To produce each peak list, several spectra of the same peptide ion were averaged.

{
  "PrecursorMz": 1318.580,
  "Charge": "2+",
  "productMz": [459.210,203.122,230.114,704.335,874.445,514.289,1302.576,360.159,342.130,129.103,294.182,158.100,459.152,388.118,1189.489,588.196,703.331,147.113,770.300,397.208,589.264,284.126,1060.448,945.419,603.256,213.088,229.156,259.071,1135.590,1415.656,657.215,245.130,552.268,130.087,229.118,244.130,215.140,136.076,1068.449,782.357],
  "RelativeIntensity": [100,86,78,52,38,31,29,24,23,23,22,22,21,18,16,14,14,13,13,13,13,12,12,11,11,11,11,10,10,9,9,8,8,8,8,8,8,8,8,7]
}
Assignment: MVEM(ox)GKYDNHLLEDYTEEEFK
Posterior probability: 60%
Other possibilities: MVEMGKYDNH(ox)LLEDYTEEEFK, 35%
Protein: Ribonucleoside-diphosphate reductase 1 subunit alpha (nrdA, P00452)
Taxon: Escherichia coli
Identified fragments (best match): 129.103 y1-H2O | 130.087 y1-NH3 | 136.076 imm. Y | 147.113 y1 | 203.122 a2 | 294.182 y2 | 360.159 b3 | 552.268 y4 | 782.357 y6 | 945.419 y7 | 1060.448 y8 | 1189.489 y9 | 1302.576 y10 | 1415.656 y11

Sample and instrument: Organism of origin: Escherichia coli. Fragmentation was done with HCD.